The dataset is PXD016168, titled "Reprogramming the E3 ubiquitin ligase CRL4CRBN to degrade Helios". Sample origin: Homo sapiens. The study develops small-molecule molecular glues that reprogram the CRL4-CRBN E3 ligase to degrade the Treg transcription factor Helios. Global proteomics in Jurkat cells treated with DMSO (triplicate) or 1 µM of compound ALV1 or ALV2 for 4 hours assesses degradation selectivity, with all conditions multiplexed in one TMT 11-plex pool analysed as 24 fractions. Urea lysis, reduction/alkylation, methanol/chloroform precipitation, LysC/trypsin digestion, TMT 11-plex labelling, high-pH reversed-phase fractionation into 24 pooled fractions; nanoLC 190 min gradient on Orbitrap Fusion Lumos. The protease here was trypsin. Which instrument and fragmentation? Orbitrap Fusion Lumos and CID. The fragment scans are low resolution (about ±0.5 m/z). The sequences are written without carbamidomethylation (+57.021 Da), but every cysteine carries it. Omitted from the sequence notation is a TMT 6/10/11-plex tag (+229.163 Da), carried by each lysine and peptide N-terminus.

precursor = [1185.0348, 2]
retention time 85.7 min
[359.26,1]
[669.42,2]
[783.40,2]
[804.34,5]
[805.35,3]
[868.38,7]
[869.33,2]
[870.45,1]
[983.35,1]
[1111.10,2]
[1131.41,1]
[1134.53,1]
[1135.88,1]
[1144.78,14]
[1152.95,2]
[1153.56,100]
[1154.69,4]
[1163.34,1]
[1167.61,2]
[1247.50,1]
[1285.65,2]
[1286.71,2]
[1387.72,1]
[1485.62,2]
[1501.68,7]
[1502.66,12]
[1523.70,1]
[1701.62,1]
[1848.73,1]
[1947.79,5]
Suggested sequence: EYFNSSTNLTDSCM(+15.99)DLAR
Confidence in the match: fairly high
Close rivals: none
Modifications: oxidation on M14
Calculated mass: 2368.0514 Da
Intensity explained: 20%
Backbone bonds with an ion: 5 of 17
Protein: NBAS subunit of NRZ tethering complex (NBAS, A2RRP1)
Species: Homo sapiens
Order taken from the database: E1-F3, S5-L9, S12-R18
Marked peaks:
[359.26,1] [n/a]
[669.42,2] [b3]
[783.40,2] [b4]
[804.34,5] [n/a]
[805.35,3] [n/a]
[868.38,7] [y7]
[869.33,2] [y7 isotope]
[870.45,1] [n/a]
[983.35,1] [y8]
[1111.10,2] [n/a]
[1131.41,1] [n/a]
[1134.53,1] [n/a]
[1135.88,1] [n/a]
[1144.78,14] [a8]
[1152.95,2] [n/a]
[1153.56,100] [n/a]
[1154.69,4] [n/a]
[1163.34,1] [n/a]
[1167.61,2] [n/a]
[1247.50,1] [n/a]
[1285.65,2] [b9]
[1286.71,2] [b9 isotope]
[1387.72,1] [n/a]
[1485.62,2] [n/a]
[1501.68,7] [b11]
[1502.66,12] [n/a]
[1523.70,1] [n/a]
[1701.62,1] [n/a]
[1848.73,1] [n/a]
[1947.79,5] [n/a]